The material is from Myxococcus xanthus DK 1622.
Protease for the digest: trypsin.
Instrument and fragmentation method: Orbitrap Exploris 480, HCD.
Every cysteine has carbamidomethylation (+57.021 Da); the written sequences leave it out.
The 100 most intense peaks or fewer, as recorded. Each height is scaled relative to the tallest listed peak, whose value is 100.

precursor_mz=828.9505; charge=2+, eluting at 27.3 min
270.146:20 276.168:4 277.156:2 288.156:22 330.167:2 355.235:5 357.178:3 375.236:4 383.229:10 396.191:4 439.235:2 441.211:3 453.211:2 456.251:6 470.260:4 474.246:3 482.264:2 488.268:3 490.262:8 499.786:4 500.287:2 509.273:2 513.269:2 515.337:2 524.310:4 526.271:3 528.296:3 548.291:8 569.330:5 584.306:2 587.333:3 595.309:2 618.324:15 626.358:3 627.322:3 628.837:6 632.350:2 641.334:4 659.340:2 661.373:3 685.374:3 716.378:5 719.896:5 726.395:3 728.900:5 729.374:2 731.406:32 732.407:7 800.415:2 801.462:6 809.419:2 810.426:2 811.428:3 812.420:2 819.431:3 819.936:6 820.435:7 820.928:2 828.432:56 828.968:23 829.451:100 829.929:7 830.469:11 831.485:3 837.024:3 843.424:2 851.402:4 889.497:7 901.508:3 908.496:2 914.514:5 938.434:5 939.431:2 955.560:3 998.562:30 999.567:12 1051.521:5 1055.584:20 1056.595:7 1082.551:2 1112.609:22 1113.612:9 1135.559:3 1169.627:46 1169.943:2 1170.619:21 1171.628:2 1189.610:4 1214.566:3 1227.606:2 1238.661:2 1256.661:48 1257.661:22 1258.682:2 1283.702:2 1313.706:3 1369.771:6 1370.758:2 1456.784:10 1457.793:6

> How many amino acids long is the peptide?
Its length is 17 residues.

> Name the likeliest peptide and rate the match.
SISLSGGGPAVIQDVTR - 0.99

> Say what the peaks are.
- 276.17: y2
- 375.24: y3
- 490.26: y4
- 618.32: y5
- 731.41: y6
- 901.51: y8
- 998.56: y9
- 499.79: y9^2
- 1055.58: y10
- 528.30: y10^2
- 1112.61: y11
- 1169.63: y12
- 1256.66: y13
- 628.84: y13^2
- 685.37: y14^2
- 1456.78: y15
- 728.90: y15^2
- 288.16: b3
- 488.27: b5
- 659.34: b8
- 548.29: y11-NH3^2
- 1238.66: y13-H2O
- 719.90: y15-H2O^2
- 270.15: b3-H2O
- 383.23: b4-H2O
- 470.26: b5-H2O
- 584.31: b7-H2O
- 641.33: b8-H2O
- 809.42: b10-H2O
- 908.50: b11-H2O
- 819.94: precursor-H2O^2
- 820.44: precursor-NH3^2
- 357.18: int IQD
- 500.29: y9^2 13C
- 732.41: y6 13C
- 999.57: y9 13C
- 1056.60: y10 13C
- 1113.61: y11 13C
- 1257.66: y13 13C
- 1457.79: y15 13C

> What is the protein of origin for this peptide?
BatD protein (MXAN_5660, Q1D0M5), residues 82 to 98.

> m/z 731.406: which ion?
Peak m/z 731.406 -> y6: the last 6 residues (IQDVTR), charge 1+.

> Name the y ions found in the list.
y2, y3, y4, y5, y6, y8, y9, y10, y11, y12, y13, y14 and y15.